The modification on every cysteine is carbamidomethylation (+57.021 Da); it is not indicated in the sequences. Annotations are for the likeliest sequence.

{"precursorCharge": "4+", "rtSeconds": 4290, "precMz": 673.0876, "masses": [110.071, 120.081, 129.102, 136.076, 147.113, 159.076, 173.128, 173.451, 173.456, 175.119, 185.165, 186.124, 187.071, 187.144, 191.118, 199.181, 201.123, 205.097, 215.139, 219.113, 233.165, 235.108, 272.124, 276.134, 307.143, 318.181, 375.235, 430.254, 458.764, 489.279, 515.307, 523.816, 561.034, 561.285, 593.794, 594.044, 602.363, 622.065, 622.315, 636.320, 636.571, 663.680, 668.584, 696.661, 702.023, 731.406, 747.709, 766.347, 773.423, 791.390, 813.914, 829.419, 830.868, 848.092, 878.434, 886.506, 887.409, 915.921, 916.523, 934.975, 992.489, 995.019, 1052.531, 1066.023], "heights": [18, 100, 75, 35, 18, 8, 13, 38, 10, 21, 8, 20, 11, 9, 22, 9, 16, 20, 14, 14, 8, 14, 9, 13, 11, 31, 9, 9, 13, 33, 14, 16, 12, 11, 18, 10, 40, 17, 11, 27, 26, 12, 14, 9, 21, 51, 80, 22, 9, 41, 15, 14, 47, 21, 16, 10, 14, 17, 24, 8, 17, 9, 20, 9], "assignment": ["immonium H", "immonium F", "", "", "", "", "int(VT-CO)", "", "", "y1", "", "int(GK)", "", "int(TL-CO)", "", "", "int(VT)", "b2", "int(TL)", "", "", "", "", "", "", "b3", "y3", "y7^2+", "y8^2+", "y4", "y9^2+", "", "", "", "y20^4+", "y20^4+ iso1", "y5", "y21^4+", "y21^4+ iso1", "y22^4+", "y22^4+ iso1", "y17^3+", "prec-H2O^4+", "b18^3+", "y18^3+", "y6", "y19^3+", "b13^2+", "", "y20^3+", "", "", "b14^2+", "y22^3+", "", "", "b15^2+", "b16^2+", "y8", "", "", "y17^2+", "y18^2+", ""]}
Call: FGLMHDESDRTLEEIGKELNVTR, probability 0.99
Elemental formula: C114H185N33O40S; Mass error: +1.3 ppm; Explained intensity: 67%; Bonds covered: 15 of 22; Protein: RNA polymerase sigma factor SigA (rpoD, A0AA86ANB5); Position in protein: 567-589; Protein's organism: Sulfurospirillum multivorans; Measured neutral mass: 2688.321 Da; Residues whose order the peaks leave open: E7-E13, V21-T22

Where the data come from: Species listed for the study: Sulfurospirillum multivorans and Sulfurospirillum cavolei NBRC 109482. Proteins were subjected to digestion with trypsin. Fragmentation by HCD; spectra measured on Orbitrap Fusion.